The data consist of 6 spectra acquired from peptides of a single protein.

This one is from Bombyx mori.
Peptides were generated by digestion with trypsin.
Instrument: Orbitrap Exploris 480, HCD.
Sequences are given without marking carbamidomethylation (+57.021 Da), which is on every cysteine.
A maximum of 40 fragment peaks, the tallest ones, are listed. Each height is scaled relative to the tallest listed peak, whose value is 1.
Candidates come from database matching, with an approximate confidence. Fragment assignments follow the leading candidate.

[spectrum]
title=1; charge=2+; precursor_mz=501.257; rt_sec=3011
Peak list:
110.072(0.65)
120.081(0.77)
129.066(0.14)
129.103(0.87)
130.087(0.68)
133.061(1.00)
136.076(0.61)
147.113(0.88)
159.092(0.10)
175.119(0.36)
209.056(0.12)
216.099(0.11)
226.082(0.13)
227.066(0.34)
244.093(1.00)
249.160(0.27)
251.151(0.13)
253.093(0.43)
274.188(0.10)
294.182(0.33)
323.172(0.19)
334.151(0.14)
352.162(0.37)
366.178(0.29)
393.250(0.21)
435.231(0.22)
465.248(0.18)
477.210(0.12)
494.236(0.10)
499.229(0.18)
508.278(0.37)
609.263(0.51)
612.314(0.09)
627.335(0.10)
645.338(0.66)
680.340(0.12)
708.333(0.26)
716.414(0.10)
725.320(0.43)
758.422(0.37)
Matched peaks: {"y(1) +K": 147.113, "y(2) +F": 294.182, "y(3) +V": 393.250, "y(4) +D": 508.278, "y(5) +H": 645.338, "y(5)²⁺": 323.172, "y(6) +I": 758.422, "b(2) +DQ": 244.093, "b(4) +IH": 494.236, "b(5) +D": 609.263, "b(6) +V": 708.333, "y(1)-H2O": 129.103, "y(1)-NH3": 130.087, "y(7)-NH3²⁺": 435.231, "b(2)-H2O": 226.082, "b(2)-NH3": 227.066, "b(4)-NH3": 477.210, "a(2)": 216.099, "a(6)": 680.340, "int IH": 251.151, "int HD": 253.093, "int HDV": 352.162, "int IHD": 366.178, "int IHDV": 465.248, "int HDVF": 499.229, "imm. H": 110.072, "imm. F": 120.081}
Assignment: DQIHDVFK (confidence 99%)

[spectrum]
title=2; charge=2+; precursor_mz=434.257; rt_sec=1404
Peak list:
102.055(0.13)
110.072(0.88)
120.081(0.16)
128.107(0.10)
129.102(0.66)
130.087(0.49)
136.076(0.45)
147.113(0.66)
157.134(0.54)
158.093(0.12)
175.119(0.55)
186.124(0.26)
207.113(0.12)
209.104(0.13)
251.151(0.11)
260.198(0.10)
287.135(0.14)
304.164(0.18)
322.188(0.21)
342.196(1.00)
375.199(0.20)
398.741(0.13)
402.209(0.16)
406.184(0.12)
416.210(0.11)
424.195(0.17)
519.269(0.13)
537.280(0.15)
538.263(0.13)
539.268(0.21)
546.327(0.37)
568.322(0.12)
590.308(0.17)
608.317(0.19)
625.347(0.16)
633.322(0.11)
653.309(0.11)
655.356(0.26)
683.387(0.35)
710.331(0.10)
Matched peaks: {"y(1) +K": 147.113, "y(2) +I": 260.198, "y(5) +ANT": 546.327, "y(6) +H": 683.387, "y(6)²⁺": 342.196, "y(7)²⁺ +L": 398.741, "b(3) +ALH": 322.188, "b(6) +ANT": 608.317, "y(1)-H2O": 129.102, "y(1)-NH3": 130.087, "b(6)-H2O": 590.308, "a(2)": 157.134, "int HA": 209.104, "int LH": 251.151, "int ANT": 287.135, "int HANT": 424.195, "imm. H": 110.072}
Assignment: ALHANTIK (confidence 99%)

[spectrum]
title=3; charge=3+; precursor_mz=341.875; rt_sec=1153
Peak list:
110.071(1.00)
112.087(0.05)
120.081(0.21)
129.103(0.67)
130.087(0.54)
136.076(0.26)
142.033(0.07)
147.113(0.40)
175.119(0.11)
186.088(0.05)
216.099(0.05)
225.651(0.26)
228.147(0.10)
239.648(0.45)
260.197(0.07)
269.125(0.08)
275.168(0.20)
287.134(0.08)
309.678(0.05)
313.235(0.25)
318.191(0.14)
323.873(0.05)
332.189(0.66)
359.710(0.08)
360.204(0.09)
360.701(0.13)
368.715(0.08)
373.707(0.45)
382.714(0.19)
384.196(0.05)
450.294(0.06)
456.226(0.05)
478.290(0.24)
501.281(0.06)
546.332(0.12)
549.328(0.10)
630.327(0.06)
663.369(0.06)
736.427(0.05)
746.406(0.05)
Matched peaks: {"y(1) +K": 147.113, "y(2) +I": 260.197, "y(5) +ANT": 546.332, "b(2) +RA": 228.147, "b(4) +LH": 478.290, "b(4)²⁺": 239.648, "b(5) +A": 549.328, "b(5)²⁺": 275.168, "b(6) +N": 663.369, "b(6)²⁺": 332.189, "b(7)²⁺ +T": 382.714, "y(1)-H2O": 129.103, "y(1)-NH3": 130.087, "b(7)-H2O": 746.406, "b(7)-H2O²⁺": 373.707, "a(3)": 313.235, "a(4)": 450.294, "int AN": 186.088, "int NT": 216.099, "int ANT-H2O": 269.125, "int ANT": 287.134, "imm. H": 110.071, "imm. R-NH3": 112.087}
Assignment: RALHANTIK (confidence 99%)

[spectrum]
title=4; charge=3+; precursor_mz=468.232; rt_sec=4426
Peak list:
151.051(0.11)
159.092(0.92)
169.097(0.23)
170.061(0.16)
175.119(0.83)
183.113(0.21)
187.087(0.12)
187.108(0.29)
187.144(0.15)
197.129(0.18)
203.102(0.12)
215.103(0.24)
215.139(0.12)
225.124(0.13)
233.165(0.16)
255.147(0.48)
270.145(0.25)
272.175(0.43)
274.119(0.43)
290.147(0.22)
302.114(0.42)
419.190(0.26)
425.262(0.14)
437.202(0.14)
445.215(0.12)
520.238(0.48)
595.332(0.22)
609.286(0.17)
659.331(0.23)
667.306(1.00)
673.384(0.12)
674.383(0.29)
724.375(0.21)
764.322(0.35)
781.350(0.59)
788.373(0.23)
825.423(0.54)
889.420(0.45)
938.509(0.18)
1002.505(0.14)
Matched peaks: {"y(1) +R": 175.119, "y(3) +HL": 425.262, "y(5) +SM(ox)": 659.331, "y(6) +E": 788.373, "y(7) +T": 889.420, "y(7)²⁺": 445.215, "y(8) +L": 1002.505, "b(2) +VD": 215.103, "y(5)-CH4SO": 595.332, "y(6)-CH4SO": 724.375, "y(7)-CH4SO": 825.423, "y(8)-CH4SO": 938.509, "a(2)": 187.108, "imm. W": 159.092}
Assignment: VDWLTESM(ox)HLR (confidence 99%)

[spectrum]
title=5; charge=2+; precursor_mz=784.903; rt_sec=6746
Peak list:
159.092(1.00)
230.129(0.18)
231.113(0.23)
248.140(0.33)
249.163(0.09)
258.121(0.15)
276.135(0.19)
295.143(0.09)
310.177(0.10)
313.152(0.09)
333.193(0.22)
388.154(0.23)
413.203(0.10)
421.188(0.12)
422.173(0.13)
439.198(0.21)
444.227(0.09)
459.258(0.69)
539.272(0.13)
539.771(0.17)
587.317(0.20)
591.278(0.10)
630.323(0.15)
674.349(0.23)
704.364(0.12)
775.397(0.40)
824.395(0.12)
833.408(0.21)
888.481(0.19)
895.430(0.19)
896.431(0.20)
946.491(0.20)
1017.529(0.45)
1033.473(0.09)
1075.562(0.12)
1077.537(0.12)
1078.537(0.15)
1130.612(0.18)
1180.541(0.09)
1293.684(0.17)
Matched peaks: {"y(2) +WK": 333.193, "y(4) +EE": 591.278, "y(5) +L": 704.364, "y(6) +E": 833.408, "y(7) +I": 946.491, "y(8) +A": 1017.529, "y(9) +I": 1130.612, "y(10) +Y": 1293.684, "b(2) +QF": 276.135, "b(3) +Y": 439.198, "y(3)-H2O": 444.227, "b(3)-H2O": 421.188, "b(3)-NH3": 422.173, "a(2)": 248.140, "imm. W": 159.092}
Assignment: QFYIAIELEEWK (confidence 99%)

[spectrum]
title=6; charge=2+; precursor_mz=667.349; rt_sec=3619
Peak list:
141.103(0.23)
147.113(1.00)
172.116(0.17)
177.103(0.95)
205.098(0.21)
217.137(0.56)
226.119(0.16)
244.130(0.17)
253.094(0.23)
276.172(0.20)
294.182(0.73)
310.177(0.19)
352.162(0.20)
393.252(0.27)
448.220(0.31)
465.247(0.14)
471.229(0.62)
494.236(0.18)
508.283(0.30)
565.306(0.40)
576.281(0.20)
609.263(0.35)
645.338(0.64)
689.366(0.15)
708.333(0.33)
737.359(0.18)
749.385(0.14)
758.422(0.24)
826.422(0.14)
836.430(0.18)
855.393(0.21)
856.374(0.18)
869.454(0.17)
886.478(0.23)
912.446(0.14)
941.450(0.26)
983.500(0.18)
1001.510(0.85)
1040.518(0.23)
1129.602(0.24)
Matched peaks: {"y(1) +K": 147.113, "y(2) +F": 294.182, "y(3) +V": 393.252, "y(4) +D": 508.283, "y(5) +H": 645.338, "y(6) +I": 758.422, "y(7) +Q": 886.478, "y(8) +D": 1001.510, "y(9) +K": 1129.602, "y(9)²⁺": 565.306, "b(2) +GF": 205.098, "b(4) +KD": 448.220, "b(5) +Q": 576.281, "b(6) +I": 689.366, "b(7) +H": 826.422, "b(8) +D": 941.450, "b(8)²⁺": 471.229, "b(9) +V": 1040.518, "y(2)-H2O": 276.172, "y(7)-NH3": 869.454, "y(8)-H2O": 983.500, "a(2)": 177.103, "int KD": 244.130, "int HD": 253.094, "int HDV": 352.162, "int IHDV": 465.247, "int DQIH": 494.236}
Assignment: GFKDQIHDVFK (confidence 99%)

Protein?
Eukaryotic initiation factor 4A (692781, Q1HPW2).

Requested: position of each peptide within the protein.
RALHANTIK (183-191), ALHANTIK (184-191), GFKDQIHDVFK (205-215), DQIHDVFK (208-215), QFYIAIELEEWK (262-273), VDWLTESMHLR (299-309).

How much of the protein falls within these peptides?
10% of the sequence (43 out of 420 residues).